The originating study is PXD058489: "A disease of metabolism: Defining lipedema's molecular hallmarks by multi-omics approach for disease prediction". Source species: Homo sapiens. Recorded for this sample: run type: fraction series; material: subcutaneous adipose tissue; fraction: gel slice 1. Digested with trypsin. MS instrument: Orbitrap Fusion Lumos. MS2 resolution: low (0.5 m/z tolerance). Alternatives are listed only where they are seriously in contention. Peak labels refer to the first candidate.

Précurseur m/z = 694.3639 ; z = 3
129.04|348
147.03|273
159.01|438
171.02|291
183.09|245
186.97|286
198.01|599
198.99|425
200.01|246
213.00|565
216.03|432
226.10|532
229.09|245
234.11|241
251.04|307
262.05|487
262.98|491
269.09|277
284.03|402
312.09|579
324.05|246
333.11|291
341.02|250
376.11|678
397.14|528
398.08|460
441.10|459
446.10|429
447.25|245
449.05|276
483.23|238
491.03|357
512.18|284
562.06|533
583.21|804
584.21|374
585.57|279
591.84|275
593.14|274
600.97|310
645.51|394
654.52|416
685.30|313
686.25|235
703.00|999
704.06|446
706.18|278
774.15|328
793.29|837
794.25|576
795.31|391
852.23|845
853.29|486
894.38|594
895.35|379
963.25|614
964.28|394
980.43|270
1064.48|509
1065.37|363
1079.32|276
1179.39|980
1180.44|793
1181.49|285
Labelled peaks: 262.05 -> y2; 333.11 -> y3; 446.10 -> y4; 583.21 -> y5; 793.29 -> y7; 397.14 -> y7++; 894.38 -> y8; 1064.48 -> y10; 1179.39 -> y11; 654.52 -> y12++; 703.00 -> y13++; 129.04 -> b2; 216.03 -> b3; 198.01 -> b3-H2O; 584.21 -> y5 iso1; 895.35 -> y8 iso1; 1065.37 -> y10 iso1; 1180.44 -> y11 iso1
Proposed peptide: GASVNFTPQN[+0.9840]GITPLHIASR, probability 90%
Molecular formula: C91H145N27O29
Share of listed intensity explained: 37%
Source protein: Ankyrin-1 (ANK1, P16157)
Position in protein: 229-248
Taxon: Homo sapiens
Measured neutral mass: 2080.070 Da
Residues whose order the peaks leave open: G1-A2, V4-T7, G11-I12, P14-L15, S19-R20